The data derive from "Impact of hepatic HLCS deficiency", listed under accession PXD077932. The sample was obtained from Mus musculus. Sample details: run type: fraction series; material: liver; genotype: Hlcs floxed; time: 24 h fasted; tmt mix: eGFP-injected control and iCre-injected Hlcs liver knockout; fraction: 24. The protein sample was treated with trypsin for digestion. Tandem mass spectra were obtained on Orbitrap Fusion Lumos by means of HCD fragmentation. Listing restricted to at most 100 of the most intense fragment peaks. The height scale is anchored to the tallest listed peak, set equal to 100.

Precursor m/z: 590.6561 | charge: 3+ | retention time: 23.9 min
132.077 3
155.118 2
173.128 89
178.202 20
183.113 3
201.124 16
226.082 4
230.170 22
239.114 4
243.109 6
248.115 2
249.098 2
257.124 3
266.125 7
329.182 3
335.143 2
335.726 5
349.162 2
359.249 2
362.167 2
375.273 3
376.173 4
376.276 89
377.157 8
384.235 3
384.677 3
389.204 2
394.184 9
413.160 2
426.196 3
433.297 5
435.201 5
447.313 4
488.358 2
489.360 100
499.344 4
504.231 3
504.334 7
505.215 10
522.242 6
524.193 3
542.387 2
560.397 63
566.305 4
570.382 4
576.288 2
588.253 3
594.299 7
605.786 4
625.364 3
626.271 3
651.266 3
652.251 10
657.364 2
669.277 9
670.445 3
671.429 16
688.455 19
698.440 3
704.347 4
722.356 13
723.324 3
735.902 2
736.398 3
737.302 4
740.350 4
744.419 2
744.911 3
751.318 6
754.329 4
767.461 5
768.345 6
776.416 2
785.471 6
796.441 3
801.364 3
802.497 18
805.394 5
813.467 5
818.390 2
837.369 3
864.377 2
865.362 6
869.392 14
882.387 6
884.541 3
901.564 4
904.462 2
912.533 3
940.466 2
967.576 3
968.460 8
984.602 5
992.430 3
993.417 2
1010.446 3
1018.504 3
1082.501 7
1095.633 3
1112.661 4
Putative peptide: TVQQHQM[Oxidation]VNQALK[TMT6plex]
Probability: 0.99
Not ruled out: none
Modifications: oxidation on M7 and a TMT 6/10/11-plex tag on K13
Elemental formula: C72[13C]4H129N22[15N]O23S
Theoretical neutral mass: 1768.9457 Da
Mass error: +0.4 ppm
Share of listed intensity explained: 72%
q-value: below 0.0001
Neutral mass: 1768.946 Da
Order not fixed by the main ion series: T1-V2
Fragment ions: 376.28 y1 +K[TMT6plex]; 489.36 y2 +L; 560.40 y3 +A; 688.46 y4 +Q; 802.50 y5 +N; 901.56 y6 +V; 657.36 y9++ +HQM[Oxidation]; 201.12 b2 +TV; 329.18 b3 +Q; 594.30 b5 +QH; 722.36 b6 +Q; 869.39 b7 +M[Oxidation]; 435.20 b7++; 968.46 b8 +V; 1082.50 b9 +N; 605.79 b10++ +Q; 359.25 y1-NH3; 542.39 y3-H2O; 670.45 y4-H2O; 671.43 y4-NH3; 785.47 y5-NH3; 884.54 y6-NH3; 984.60 y7-CH4SO; 1112.66 y8-CH4SO; 625.36 y9-CH4SO++; 183.11 b2-H2O; 576.29 b5-H2O; 704.35 b6-H2O; 805.39 b7-CH4SO; 426.20 b7-H2O++; 904.46 b8-CH4SO; 1018.50 b9-CH4SO; 173.13 a2; 566.31 a5; 940.47 a8; 243.11 int NQ; 257.12 int QQ; 266.13 int QH; 394.18 int QQH; 413.16 int HQM[Oxidation]; 522.24 int QQHQ; 230.17 cleaved tag